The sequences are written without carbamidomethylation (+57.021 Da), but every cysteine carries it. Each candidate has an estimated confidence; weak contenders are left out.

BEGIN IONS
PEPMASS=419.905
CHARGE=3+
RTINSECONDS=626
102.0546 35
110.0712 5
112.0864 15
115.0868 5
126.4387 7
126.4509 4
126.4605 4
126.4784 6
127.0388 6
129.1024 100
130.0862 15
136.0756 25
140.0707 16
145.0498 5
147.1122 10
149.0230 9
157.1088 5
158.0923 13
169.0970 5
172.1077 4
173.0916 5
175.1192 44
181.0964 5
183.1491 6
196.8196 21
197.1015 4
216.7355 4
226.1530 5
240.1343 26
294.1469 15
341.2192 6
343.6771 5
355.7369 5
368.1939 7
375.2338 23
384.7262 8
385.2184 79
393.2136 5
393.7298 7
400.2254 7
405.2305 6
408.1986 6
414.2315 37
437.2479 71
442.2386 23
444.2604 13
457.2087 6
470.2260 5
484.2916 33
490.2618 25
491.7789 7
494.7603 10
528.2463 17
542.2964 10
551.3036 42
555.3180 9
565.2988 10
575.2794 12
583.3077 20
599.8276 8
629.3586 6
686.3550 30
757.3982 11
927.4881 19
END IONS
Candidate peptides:
1. RLDVAGRDVTR: 99%
PTMs: none | Calculated monoisotopic mass: 1256.6949 Da | Bond coverage: 9 of 10 | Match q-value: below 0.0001 | Protein match: Actin-related protein 2 (SMACR_06923, A0A8S8ZVW7) | Position in protein: 184-194 | Taxon: Sordaria macrospora
Peak identities: {"112.0864": "imm R-NH3", "157.1088": "y1-H2O", "158.0923": "y1-NH3", "175.1192": "y1", "343.6771": "y6-NH3++", "368.1939": "b3-NH3", "375.2338": "y3", "384.7262": "b7++", "385.2184": "b3", "414.2315": "prec-NH3+++", "437.2479": "y8++", "442.2386": "b8++", "484.2916": "b4", "490.2618": "y4", "491.7789": "b9++", "494.7603": "y9++", "542.2964": "b10++", "551.3036": "y10++", "555.3180": "b5", "686.3550": "y6-NH3", "757.3982": "y7-NH3"}

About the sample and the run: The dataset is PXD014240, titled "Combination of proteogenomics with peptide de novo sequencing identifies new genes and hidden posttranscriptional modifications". The biological material was derived from Sordaria macrospora. Recorded for this sample: strain: R19027 (wild type); genotype: wild type; genome: PRJNA391581; material: mycelium; time: 7 days; medium: BMM liquid medium; method: trypsin digestion, pH 8. Enzyme used for proteolysis: trypsin.